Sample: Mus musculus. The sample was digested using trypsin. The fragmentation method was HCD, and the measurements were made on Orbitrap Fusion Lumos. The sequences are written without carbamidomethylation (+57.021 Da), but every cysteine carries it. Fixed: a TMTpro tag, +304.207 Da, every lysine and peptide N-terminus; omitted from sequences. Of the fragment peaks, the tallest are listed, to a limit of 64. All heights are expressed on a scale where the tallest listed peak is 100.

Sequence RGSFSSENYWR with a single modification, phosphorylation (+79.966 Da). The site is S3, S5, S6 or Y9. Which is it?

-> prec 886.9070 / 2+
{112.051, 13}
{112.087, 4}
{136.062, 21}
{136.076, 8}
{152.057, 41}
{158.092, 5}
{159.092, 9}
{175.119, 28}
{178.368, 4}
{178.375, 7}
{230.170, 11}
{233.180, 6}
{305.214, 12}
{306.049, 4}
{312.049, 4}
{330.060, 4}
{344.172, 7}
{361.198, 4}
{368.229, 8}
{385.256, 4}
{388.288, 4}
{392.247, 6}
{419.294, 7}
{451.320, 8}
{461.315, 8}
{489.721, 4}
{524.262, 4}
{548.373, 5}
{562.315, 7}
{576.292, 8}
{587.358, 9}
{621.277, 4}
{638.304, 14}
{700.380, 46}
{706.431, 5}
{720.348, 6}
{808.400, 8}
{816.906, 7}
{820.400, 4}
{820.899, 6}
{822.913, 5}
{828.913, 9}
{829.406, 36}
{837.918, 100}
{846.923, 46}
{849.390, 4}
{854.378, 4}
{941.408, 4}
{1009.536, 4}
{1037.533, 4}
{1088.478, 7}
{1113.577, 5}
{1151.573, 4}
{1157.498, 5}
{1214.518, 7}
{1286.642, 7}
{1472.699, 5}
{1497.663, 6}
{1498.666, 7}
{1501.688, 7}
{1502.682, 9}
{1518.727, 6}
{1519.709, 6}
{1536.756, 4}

A modification at S3 accounts for y7 at 941.408 and y8 at 1088.478, whereas one at S5 does not. A fit to y6 at 854.378, y7 at 941.408 and y8 at 1088.478 is obtained with S3 and not with S6. Ion(s) y4 at 638.304, y7 at 941.408 and y8 at 1088.478: match for S3, no match for Y9. RGS[+79.9663]FSSENYWR, with S3 as the site.

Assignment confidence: 0.99
What each peak is: 112.09: imm R-NH3, 136.08: imm Y, 158.09: y1-NH3, 159.09: imm W, 175.12: y1, 305.21: intact tag, 344.17: y2-NH3, 361.20: y2, 461.32: b1, 524.26: y3, 576.29: b8-H3PO4^2+, 587.36: b3-H3PO4, 621.28: y4-NH3, 638.30: y4, 837.92: prec-H3PO4^2+, 854.38: y6, 941.41: y7, 1037.53: b7-H3PO4, 1088.48: y8, 1151.57: b8-H3PO4, 1157.50: y9-H3PO4, 1214.52: y10-H3PO4